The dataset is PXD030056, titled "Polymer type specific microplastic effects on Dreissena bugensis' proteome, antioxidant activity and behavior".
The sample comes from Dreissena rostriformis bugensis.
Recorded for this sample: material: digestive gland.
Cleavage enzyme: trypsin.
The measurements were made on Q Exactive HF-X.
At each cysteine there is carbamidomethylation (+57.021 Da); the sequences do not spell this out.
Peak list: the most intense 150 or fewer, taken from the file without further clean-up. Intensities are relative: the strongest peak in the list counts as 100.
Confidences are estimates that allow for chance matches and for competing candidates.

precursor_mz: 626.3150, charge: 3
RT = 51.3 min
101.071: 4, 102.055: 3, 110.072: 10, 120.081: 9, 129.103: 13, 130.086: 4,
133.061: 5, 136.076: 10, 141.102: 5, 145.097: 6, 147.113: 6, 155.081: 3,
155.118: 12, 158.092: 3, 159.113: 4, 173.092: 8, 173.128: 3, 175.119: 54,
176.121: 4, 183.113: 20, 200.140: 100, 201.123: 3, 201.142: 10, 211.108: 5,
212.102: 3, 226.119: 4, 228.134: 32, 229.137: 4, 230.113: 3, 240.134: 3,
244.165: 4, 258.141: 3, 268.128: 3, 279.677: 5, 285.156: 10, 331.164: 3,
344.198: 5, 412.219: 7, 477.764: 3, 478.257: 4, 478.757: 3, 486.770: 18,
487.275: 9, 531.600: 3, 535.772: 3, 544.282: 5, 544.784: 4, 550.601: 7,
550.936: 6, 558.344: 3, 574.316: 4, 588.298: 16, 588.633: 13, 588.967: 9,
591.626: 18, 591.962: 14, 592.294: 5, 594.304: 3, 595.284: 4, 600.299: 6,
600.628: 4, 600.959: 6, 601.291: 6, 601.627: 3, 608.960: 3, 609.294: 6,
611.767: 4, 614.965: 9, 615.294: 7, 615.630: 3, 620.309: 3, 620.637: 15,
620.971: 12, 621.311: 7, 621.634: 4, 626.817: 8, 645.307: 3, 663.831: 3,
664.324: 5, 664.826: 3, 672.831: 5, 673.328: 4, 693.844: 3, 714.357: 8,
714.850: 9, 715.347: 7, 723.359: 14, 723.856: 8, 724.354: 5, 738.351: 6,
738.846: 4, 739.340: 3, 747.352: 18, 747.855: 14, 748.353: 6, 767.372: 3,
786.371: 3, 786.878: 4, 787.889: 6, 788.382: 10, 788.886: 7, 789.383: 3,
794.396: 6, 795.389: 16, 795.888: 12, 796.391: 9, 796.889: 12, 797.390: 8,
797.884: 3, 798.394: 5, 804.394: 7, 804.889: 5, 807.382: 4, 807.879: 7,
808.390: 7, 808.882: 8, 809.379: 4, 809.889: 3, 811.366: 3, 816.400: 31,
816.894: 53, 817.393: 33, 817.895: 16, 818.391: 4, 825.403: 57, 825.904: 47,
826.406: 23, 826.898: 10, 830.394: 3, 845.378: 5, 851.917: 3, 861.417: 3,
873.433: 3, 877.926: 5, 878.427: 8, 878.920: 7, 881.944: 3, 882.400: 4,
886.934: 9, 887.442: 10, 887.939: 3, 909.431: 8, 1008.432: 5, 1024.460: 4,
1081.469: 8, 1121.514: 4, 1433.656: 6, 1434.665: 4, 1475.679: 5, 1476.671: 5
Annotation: 101.071 imm Q; 102.055 imm E; 120.081 imm F; 158.092 y1-NH3; 175.119 y1; 176.121 y1 isotope; 200.140 a2; 201.142 a2 isotope; 211.108 b2-NH3; 212.102 int TQ-H2O; 228.134 b2; 229.137 b2 isotope; 230.113 int TQ; 268.128 b3-NH3; 279.677 y4 2+; 285.156 b3; 344.198 y5 2+; 477.764 y7-H2O 2+; 478.257 y7-NH3 2+; 478.757 y7-NH3 2+ isotope; 486.770 y7 2+; 487.275 y7 2+ isotope; 531.600 y12 3+; 535.772 y8-NH3 2+; 544.282 y8 2+; 544.784 y8 2+ isotope; 550.601 y13 3+; 550.936 y13 3+ isotope; 558.344 y4; 588.298 y14 3+; 588.633 y14 3+ isotope; 588.967 y14 3+ 2nd isotope; 600.299 y9-NH3 2+; 620.309 precursor-H2O 3+; 620.637 precursor-NH3 3+; 620.971 precursor-NH3 3+ isotope; 621.311 precursor-NH3 3+ 2nd isotope; 663.831 y10-H2O 2+; 664.324 y10-NH3 2+; 664.826 y10-NH3 2+ isotope; 672.831 y10 2+; 673.328 y10 2+ isotope; 714.357 y11-H2O 2+; 714.850 y11-NH3 2+; 715.347 y11-NH3 2+ isotope; 723.359 y11 2+; 723.856 y11 2+ isotope; 724.354 y11 2+ 2nd isotope; 787.889 y12-H2O 2+; 788.382 y12-NH3 2+; 788.886 y12-NH3 2+ isotope; 789.383 y12-NH3 2+ 2nd isotope; 816.400 y13-H2O 2+; 816.894 y13-NH3 2+; 817.393 y13-NH3 2+ isotope; 817.895 y13-NH3 2+ 2nd isotope; 818.391 y13-NH3 2+ 3rd isotope; 825.403 y13 2+; 825.904 y13 2+ isotope; 826.406 y13 2+ 2nd isotope; 851.917 b14 2+; 873.433 y14-NH3 2+; 881.944 y14 2+
Proposed peptide: NLGFTQEDREENIRR (confident, 99%)
Formula: C77H125N27O28
Theoretical neutral mass: 1875.9187 Da
Bond coverage: 10 of 14
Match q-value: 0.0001
From protein: Uncharacterized protein (DPMN_027140, A0A9D4LU75)
Measured neutral mass: 1875.923 Da